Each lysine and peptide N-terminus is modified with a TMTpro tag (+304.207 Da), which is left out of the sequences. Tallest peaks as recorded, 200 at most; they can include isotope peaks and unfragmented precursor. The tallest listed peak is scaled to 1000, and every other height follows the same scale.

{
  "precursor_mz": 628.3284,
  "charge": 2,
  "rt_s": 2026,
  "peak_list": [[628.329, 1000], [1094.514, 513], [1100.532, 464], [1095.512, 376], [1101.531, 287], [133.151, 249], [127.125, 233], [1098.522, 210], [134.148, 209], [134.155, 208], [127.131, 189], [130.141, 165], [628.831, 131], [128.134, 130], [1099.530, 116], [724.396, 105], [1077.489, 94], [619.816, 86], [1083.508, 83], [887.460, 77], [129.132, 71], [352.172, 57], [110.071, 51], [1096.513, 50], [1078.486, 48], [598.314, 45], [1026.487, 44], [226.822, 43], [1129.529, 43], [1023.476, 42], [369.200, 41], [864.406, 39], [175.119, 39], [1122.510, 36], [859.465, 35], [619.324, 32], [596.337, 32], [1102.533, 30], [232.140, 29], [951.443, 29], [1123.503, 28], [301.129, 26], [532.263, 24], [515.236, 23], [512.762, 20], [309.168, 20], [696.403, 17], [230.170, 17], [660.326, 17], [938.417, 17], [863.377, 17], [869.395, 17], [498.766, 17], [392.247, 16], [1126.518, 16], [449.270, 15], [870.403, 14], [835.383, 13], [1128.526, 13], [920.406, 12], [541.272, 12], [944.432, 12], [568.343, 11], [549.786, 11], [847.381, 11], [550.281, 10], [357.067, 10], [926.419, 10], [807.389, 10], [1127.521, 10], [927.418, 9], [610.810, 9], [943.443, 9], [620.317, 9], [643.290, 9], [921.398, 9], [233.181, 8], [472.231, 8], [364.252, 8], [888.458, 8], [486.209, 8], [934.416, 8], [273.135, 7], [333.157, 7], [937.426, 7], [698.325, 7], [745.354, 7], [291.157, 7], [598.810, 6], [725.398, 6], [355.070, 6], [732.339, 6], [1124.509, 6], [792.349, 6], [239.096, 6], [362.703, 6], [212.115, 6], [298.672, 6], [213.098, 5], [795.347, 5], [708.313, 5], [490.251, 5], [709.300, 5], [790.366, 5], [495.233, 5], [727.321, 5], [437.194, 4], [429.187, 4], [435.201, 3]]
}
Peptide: SGFQYHGR
Conf.: secure
Monoisotopic mass: 1254.6430 Da
Precursor mass error: -0.6 ppm
Neutral mass: 1254.642 Da
Residues whose order the peaks leave open: none
Matched peaks:
y1 175.119
y2 232.140
y3 369.200
y4 532.263
y5 660.326
y6 807.389
y7 864.406
b1 392.247
b2 449.270
b3 596.337
b4 724.396
b5 887.460
b6++ 512.762
b7++ 541.272
y3-NH3 352.172
y4-NH3 515.236
y5-NH3 643.290
y6-NH3 790.366
y7-NH3 847.381
a1 364.252
a3 568.343
a4 696.403
a5 859.465
precursor-H2O++ 619.324
precursor-NH3++ 619.816
precursor++ 628.329
internal GFQ 333.157
internal QYH 429.187
internal QYHG 486.209
Imm-H 110.071
tag reporter 127.125
tag reporter 127.131
tag reporter 128.134
tag reporter 129.132
tag reporter 130.141
tag reporter 133.151
tag reporter 134.148
tag reporter 134.155
precursor-NH3++ iso1 620.317
precursor++ iso1 628.831
b4 iso1 725.398
b5 iso1 888.458

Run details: Digestion of the proteins employed trypsin. The mass spectrometer used for acquisition was Orbitrap Fusion Lumos.